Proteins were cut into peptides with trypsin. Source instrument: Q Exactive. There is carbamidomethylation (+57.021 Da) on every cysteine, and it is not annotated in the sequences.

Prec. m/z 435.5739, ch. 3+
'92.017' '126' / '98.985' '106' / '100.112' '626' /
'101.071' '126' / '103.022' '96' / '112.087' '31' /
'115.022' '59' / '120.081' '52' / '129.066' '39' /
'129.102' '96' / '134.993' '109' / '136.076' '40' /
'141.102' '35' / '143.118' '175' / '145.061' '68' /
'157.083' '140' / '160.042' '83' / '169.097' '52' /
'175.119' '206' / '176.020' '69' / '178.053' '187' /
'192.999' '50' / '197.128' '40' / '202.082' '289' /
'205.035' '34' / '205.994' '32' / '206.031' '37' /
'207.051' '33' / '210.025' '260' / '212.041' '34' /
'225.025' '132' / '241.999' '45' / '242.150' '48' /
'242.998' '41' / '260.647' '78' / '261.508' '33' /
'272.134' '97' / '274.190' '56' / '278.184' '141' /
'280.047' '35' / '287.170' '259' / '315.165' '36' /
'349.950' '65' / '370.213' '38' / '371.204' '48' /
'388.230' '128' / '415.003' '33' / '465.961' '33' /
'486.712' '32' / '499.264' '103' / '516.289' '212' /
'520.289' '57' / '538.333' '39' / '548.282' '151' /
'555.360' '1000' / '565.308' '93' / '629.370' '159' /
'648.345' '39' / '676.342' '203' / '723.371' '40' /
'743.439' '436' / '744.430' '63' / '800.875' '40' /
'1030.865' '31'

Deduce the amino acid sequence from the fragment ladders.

Given a precursor m/z of 435.5739 and a charge of 3+, the neutral mass equals 1303.700 Da.

y series from the C-terminal end, starting value H2O + H+ (19.018):
y1 175.119: +156.101 = R
y2 274.190: +99.071 = V
y3 388.230: +114.040 = N
y4 516.289: +128.059 = Q
y5 629.370: +113.081 = L/I
Remaining mass between the last y ion and MH+: 675.34 = unidentified residues

b-ion ladder, read starting at the N-terminus, from a single proton (1.007):
b2 272.134: +271.127 = a gap that fits D + R (order open)
b4 548.282: +276.148 = a gap that fits L/I + Y (order open)
b5 676.342: +128.060 = Q

Result: {271.127}{276.148}QLQNVR, incomplete where a mass is shown. Each L may be isoleucine.

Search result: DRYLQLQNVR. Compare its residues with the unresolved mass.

DR weighs 271.128, for the gap of 271.127.
YL weighs 276.147, for the gap of 276.148.
The whole peptide comes to 1303.700 Da, against 1303.700 measured.

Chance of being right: 99%
Labelled peaks:
175.119 y1+
274.190 y2+
388.230 y3+
516.289 y4+
629.370 y5+
272.134 b2+
548.282 b4+
676.342 b5+
371.204 y3-NH3+
499.264 y4-NH3+
520.289 a4+
648.345 a5+
101.071 Q immonium
112.087 R-NH3 immonium
136.076 Y immonium